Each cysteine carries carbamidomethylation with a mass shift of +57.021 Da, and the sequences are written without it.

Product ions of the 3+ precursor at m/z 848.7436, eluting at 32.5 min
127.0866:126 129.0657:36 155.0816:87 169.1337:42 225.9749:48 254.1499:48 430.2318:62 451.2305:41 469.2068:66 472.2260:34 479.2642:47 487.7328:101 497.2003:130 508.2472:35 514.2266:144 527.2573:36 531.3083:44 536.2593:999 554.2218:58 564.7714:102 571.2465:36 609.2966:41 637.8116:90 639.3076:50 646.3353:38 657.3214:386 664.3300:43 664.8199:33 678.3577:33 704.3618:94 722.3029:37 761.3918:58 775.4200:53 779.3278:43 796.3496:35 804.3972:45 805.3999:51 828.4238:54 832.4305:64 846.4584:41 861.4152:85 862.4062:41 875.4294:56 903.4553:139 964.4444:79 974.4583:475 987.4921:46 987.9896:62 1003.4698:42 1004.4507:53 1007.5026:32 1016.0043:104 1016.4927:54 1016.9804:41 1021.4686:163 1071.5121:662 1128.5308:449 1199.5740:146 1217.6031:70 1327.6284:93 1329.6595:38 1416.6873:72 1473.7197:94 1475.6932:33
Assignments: y(4) at 430.2318 | y(7) +P(ox)GG at 657.3214 | y(8) +F at 804.3972 | y(9) +G at 861.4152 | y(10) +P(ox) at 974.4583 | y(10)²⁺ at 487.7328 | y(11) +P at 1071.5121 | y(11)²⁺ at 536.2593 | y(12) +G at 1128.5308 | y(12)²⁺ at 564.7714 | y(13) +A at 1199.5740 | y(15) +GA at 1327.6284 | y(15)²⁺ at 664.3300 | y(21)²⁺ at 903.4553 | y(23)²⁺ +PA at 987.4921 | y(24)²⁺ +G at 1016.0043 | b(2) +GA at 129.0657 | b(6) at 514.2266 | b(7) +G at 571.2465 | b(10) +PAG at 796.3496 | b(12) +PA at 964.4444 | b(13) +G at 1021.4686 | b(15) +PV at 1217.6031 | b(18) +GAA at 1416.6873 | b(19) +G at 1473.7197 | y(24)-NH3²⁺ at 1007.5026 | b(6)-NH3 at 497.2003 | b(7)-NH3 at 554.2218 | b(9)-NH3 at 722.3029 | b(10)-NH3 at 779.3278 | b(13)-H2O at 1003.4698 | b(13)-NH3 at 1004.4507 | GP-CO internal at 127.0866 | GP internal at 155.0816 | VGP internal at 254.1499 | PAGPAG internal at 451.2305 | PAGPVG internal at 479.2642 | y(23)²⁺+i at 987.9896
Proposed peptides:
  GADGNVGPAGPAGPVGAAGPP(ox)GFP(ox)GGP(ox)GP(ox)K, probability 75%
Measured neutral mass: 2543.209 Da

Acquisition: Sample origin: Scophthalmus maximus. Sample details: material: liver lipid droplets; time: 48 hours post-injection; treatment: PBS injection (control). Proteins were subjected to digestion with trypsin. Instrument: Q Exactive HF (fragmentation by HCD).